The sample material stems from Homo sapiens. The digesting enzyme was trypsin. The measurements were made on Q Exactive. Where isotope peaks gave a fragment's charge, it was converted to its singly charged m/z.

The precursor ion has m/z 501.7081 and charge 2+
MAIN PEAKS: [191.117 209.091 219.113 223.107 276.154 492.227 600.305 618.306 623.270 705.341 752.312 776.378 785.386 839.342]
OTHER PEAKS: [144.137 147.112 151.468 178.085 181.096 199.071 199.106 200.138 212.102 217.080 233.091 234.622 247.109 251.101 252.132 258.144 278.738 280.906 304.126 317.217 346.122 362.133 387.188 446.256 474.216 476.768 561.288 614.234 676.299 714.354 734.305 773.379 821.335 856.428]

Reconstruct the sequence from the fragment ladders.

Precursor m/z 501.7081, charge 2+, neutral mass 1001.402 Da.

y ladder as read from the C-terminus, with water plus a proton (19.018) as the base:
y1 147.112: +128.094 = K
y2 276.154: +129.042 = E
y4 492.227: +216.073 = a gap that could be D + T, or E + S
y5 623.270: +131.043 = M
y6 752.312: +129.042 = E
y7 839.342: +87.030 = S
The whole peptide (MH+) lies 163.07 above the last y ion, matching Y

Combined: YSEM{216.073}EK. These steps give only the mass of each gap.

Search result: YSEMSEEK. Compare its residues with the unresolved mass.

216.073 = SE (calculated 216.075)
Peptide mass: 1001.401 Da (calculated).

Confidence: 99%
Fragment matches: 147.11 is y1; 199.07 is int. SE-H2O; 217.08 is int. SE; 223.11 is a2; 233.09 is b2-H2O; 251.10 is b2; 258.14 is y2-H2O; 276.15 is y2; 346.12 is int. SEE; 362.13 is b3-H2O; 387.19 is y3-H2O; 474.22 is y4-H2O; 492.23 is y4; 623.27 is y5; 734.31 is y6-H2O; 752.31 is y6; 821.34 is y7-H2O; 839.34 is y7